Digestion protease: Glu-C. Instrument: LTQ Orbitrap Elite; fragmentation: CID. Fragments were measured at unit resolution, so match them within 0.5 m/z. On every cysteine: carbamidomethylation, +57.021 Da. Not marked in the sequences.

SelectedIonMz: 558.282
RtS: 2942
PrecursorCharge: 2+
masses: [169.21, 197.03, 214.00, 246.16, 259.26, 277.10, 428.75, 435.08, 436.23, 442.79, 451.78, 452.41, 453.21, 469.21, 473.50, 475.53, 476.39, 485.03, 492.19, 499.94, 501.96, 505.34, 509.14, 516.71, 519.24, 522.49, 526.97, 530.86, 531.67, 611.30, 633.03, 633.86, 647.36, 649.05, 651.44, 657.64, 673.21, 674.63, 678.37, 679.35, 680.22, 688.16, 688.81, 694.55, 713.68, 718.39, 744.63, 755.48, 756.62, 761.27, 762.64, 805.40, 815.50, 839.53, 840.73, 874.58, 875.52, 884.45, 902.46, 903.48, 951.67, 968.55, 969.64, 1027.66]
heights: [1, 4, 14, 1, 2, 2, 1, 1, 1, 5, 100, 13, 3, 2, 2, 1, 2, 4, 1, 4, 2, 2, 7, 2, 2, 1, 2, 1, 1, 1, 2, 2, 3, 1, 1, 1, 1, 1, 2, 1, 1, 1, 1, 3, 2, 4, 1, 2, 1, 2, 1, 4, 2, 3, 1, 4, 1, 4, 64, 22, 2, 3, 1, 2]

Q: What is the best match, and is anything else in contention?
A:
* VNPSAKLEEE [99%]

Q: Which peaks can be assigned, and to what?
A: 451.78 y8 2+, 902.46 y8, 903.48 y8 isotope, 214.00 b2, 442.79 y8-H2O 2+, 718.39 y6, 197.03 b2-NH3, 499.94 y9-H2O 2+, 805.40 y7, 884.45 y8-H2O, 839.53 b8, 968.55 b9, 647.36 y5, 259.26 y2-H2O, 969.64 b9 isotope, 840.73 b8 isotope

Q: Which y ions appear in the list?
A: y5, y6, y7 and y8.

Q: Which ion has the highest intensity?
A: At m/z 451.78: y8 2+, corresponding to the last 8 residues (PSAKLEEE), charge 2+.

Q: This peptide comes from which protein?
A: Septin homolog spn1 (spn1, O36023), residues 380 to 389.